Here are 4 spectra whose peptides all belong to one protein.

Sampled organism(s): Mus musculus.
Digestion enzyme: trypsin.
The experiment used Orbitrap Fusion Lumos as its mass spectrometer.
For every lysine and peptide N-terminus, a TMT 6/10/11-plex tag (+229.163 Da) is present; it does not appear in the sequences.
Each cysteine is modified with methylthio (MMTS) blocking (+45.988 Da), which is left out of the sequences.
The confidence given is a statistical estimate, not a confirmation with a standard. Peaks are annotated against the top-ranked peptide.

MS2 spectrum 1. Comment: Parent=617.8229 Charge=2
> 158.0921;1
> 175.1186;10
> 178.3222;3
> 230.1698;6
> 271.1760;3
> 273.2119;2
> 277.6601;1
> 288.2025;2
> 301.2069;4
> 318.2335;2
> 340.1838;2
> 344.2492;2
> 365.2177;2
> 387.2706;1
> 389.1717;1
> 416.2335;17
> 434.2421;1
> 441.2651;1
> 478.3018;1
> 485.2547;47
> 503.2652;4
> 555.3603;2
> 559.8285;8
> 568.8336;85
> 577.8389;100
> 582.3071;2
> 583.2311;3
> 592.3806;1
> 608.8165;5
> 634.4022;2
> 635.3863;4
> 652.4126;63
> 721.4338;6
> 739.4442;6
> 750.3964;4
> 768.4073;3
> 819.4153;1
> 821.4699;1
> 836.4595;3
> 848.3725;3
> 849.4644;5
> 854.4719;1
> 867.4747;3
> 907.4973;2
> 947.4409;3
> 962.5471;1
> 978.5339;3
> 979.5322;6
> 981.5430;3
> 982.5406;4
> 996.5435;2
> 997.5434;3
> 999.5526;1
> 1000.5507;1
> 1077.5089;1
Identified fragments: y1-NH3 (158.09); y1 (175.12); whole tag (230.17); y2-NH3 (271.18); a1 (273.21); y2 (288.20); b1 (301.21); internal PPAV (365.22); y3 (387.27); b2 (416.23); internal PPAVI (478.30); b3-H3PO4 (485.25); y5 (555.36); prec-H3PO4^2 (568.83); b4-H3PO4 (582.31); b3 (583.23); prec-H2O^2 (608.82); y6-NH3 (635.39); y6 (652.41); y7-H3PO4 (721.43); b6-H3PO4 (750.40); y7 (819.42); y8-H3PO4 (836.46); b6 (848.37); b7-H3PO4 (849.46); b7 (947.44); b8-H3PO4 (962.55)
Peptide: ADS(+79.97)PPAVIR - almost certain

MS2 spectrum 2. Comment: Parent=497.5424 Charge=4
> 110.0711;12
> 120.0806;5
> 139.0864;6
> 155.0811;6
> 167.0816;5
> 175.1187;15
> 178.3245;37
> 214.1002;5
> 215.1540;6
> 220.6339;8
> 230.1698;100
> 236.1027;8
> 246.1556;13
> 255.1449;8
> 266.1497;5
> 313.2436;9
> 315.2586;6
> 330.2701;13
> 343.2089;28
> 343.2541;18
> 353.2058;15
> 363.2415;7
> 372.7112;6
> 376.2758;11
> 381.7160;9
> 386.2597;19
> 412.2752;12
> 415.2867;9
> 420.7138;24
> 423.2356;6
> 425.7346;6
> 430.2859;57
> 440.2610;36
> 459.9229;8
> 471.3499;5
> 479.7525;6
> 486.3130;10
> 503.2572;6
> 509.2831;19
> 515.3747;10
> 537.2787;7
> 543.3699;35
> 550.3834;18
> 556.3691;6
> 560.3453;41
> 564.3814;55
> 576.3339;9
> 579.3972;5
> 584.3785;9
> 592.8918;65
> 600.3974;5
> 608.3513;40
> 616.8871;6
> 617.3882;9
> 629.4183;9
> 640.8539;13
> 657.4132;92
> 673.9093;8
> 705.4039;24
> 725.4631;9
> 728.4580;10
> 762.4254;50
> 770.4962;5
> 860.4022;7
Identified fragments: internal GP (155.08); y1 (175.12); y4^2 (220.63); whole tag (230.17); y2 (246.16); y5-H3PO4^2 (255.14); internal PPA (266.15); a1 (315.26); y3 (343.21); b1 (343.25); y7-H3PO4^2 (353.21); y8-H3PO4^2 (381.72); b2-H2O (412.28); internal KG (415.29); y4-NH3 (423.24); b2 (430.29); y4 (440.26); internal LK (471.35); y5-H3PO4 (509.28); a3 (515.37); b3 (543.37); y9-H3PO4^2 (560.35); b6^2 (564.38); b7-NH3^2 (584.38); b7^2 (592.89); y6-H3PO4 (608.35); y10-H3PO4^2 (616.89); y10-H3PO4^2 isotope (617.39); a4 (629.42); b4 (657.41); y11-H3PO4^2 (673.91); y7-H3PO4 (705.40); b10-H3PO4^2 (725.46); y8-H3PO4 (762.43); b5 (770.50); y8 (860.40)
Peptide: LSLNLKGPVS(+79.97)PPAR - almost certain

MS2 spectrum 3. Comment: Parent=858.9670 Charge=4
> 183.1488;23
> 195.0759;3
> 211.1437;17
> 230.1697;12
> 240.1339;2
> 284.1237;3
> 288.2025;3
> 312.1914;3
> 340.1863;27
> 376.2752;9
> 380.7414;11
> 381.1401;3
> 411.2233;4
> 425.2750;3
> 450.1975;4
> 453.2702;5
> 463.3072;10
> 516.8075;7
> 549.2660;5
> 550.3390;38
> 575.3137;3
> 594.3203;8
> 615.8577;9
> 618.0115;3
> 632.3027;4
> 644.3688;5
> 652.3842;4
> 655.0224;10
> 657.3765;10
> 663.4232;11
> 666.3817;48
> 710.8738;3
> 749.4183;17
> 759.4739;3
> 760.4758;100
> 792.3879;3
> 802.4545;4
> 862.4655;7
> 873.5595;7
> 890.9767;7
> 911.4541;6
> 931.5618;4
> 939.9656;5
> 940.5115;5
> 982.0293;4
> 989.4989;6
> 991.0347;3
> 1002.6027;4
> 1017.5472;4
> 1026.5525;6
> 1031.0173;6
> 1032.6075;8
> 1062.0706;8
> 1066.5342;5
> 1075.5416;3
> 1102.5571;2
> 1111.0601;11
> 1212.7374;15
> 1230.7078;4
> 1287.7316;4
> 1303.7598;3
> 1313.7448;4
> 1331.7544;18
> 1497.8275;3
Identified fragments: internal PL-CO (183.15); internal PL (211.14); whole tag (230.17); internal AAP (240.13); internal PEG (284.12); internal PLE (340.19); y1 (376.28); y5^2 (380.74); internal APLE (411.22); internal PLEI (453.27); y2 (463.31); b6^2 (516.81); y3 (550.34); b8^2 (615.86); b9-H2O^2 (657.38); y4 (663.42); b9^2 (666.38); b11-H3PO4^2 (749.42); y5 (760.48); b13-H3PO4^2 (862.47); y6 (873.56); b14-H3PO4^2 (890.98); b13^2 (911.45); b5 (931.56); b14^2 (939.97); b15-H3PO4^2 (940.51); b15^2 (989.50); b16-H3PO4^2 (991.03); y7 (1002.60); b17-H3PO4^2 (1026.55); b16-H2O^2 (1031.02); b6 (1032.61); b18-H3PO4^2 (1062.07); b17-H2O^2 (1066.53); b17^2 (1075.54); b18^2 (1111.06); y9 (1212.74); b8 (1230.71); a9 (1303.76); b9-H2O (1313.74); b9 (1331.75); b11-H3PO4 (1497.83)
Peptide: AGSKETPTTPS(+79.97)PEGVTAAPLEIPISSK - almost certain

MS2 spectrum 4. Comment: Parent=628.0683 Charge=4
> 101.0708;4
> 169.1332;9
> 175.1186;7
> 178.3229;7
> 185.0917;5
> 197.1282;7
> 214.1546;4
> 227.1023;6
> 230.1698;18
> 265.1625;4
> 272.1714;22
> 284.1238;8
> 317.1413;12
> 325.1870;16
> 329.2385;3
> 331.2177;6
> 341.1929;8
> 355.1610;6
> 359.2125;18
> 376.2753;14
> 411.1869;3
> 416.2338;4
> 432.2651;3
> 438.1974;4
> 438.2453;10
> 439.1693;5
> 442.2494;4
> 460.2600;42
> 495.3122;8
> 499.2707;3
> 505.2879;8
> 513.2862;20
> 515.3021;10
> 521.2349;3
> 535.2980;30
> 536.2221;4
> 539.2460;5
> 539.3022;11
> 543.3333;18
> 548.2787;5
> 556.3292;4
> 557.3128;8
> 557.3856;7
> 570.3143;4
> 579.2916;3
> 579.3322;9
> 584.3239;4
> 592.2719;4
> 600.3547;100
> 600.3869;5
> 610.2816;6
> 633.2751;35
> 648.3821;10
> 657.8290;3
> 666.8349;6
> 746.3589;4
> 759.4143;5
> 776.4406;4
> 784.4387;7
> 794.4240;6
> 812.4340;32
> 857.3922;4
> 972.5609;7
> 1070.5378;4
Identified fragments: immonium Q (101.07); internal PV-CO (169.13); y1 (175.12); internal PS (185.09); internal PV (197.13); internal PE (227.10); whole tag (230.17); y2 (272.17); internal PEG (284.12); y5^2 (317.14); internal PVQ (325.19); a1 (331.22); y3-H3PO4 (341.19); internal PEGA (355.16); b1 (359.21); internal PSPE (411.19); a2 (432.27); y4-H3PO4 (438.25); y3 (439.17); b2-H2O (442.25); b2 (460.26); y5-H3PO4 (535.30); y4 (536.22); internal PSPEGA (539.25); b3-H2O (539.30); b3 (557.31); y5 (633.28); y6-H3PO4 (648.38); y6 (746.36); y7-H3PO4 (776.44); a6 (784.44); b6-H2O (794.42); b6 (812.43); y7-NH3 (857.39); y9-H3PO4 (972.56); y9 (1070.54)
Peptide: ETPAPSPEGATTAPVQIPPS(+79.97)PR - almost certain

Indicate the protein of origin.
Nascent polypeptide-associated complex subunit alpha, muscle-specific form (Naca, P70670).